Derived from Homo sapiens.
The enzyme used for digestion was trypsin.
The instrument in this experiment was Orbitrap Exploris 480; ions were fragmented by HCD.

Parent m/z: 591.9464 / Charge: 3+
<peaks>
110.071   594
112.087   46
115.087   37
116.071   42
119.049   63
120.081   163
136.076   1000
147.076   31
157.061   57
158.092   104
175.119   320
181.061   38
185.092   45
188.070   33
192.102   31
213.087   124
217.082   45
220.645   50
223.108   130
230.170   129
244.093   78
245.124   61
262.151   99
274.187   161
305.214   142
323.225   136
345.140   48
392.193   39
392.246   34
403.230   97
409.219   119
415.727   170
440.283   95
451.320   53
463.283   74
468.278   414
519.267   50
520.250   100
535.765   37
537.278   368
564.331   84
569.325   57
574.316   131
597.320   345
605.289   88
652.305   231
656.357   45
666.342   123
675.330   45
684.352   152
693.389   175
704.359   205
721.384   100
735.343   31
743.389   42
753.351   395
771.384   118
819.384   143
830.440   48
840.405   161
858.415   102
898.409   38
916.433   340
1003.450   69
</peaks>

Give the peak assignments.
y1+ +R: 175.12
y2+ +S: 262.15
y3+ +F: 409.22
y4+ +Q: 537.28
y5+ +D: 652.31
y6+ +T: 753.35
y8+ +SY: 1003.45
b1+ +[TMTpro]-Y: 468.28
b2+ +E: 597.32
b3+ +S: 684.35
b4+ +S: 771.38
b5+ +S: 858.42
y1-NH3+: 158.09
y2-NH3+: 245.12
y3-NH3+: 392.19
y4-H2O+: 519.27
y4-NH3+: 520.25
y6-H2O+: 735.34
y7-H2O+: 898.41
b3-H2O+: 666.34
b5-H2O+: 840.41
a1+: 440.28
a2+: 569.33
a3+: 656.36
a4+: 743.39
int ES: 217.08
int DQ: 244.09
int TDQ: 345.14
immonium R-NH3: 112.09
immonium F: 120.08
immonium Y: 136.08
cleaved tag: 305.21

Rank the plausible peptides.
1. [TMTpro]-YESSSYTDQFSR (99%)

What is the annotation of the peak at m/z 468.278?
It is b1+ at m/z 468.278: the first residue (Y), charge 1+.

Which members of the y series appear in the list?
y1, y2, y3, y4, y5, y6 and y8.

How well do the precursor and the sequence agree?
Error in ppm: -0.2 (calculated m/z 591.9465).